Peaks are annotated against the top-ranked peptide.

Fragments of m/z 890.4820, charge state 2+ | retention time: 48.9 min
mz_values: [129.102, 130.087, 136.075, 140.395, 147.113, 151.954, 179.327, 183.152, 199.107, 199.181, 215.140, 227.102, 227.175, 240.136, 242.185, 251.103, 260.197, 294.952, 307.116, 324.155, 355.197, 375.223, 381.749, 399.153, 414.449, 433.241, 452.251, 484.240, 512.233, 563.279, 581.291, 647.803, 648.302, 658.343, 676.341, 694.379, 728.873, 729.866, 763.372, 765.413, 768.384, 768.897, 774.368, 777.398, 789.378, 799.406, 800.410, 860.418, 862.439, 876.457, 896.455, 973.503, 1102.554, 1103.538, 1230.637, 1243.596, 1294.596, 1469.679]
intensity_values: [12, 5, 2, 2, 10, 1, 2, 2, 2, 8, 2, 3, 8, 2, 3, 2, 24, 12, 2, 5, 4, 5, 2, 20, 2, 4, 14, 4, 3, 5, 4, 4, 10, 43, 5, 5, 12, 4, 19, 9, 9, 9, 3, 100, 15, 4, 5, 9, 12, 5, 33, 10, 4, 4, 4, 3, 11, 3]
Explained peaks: 129.102 y1-H2O | 130.087 y1-NH3 | 147.113 y1 | 199.107 int. PE-CO | 199.181 a2 | 227.102 int. PE | 227.175 b2 | 242.185 y2-H2O | 260.197 y2 | 324.155 int. PPE | 355.197 int. PEK | 375.223 y3 | 399.153 int. PGED | 452.251 int. PPEK | 484.240 int. PEKE | 512.233 int. PGEDL | 581.291 int. PPEKE | 658.343 y6 | 694.379 int. PPEKEL | 728.873 y13++ | 768.384 y14-H2O++ | 777.398 y14++ | 789.378 y7 | 860.418 y8 | 973.503 y9 | 1102.554 y10 | 1230.637 y11
Sequence: ILPPEKELAMPGEDLK (prob. 99%)
Molecular formula: C80H134N18O25S | Monoisotopic mass: 1778.9488 Da | Matched intensity: 65% | Cleavages seen: 11 of 15 | Protein: Elongation factor Tu, mitochondrial (TUFM, P49411) | Organism: Homo sapiens

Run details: Organism(s): Homo sapiens. Ion dissociation was performed by HCD.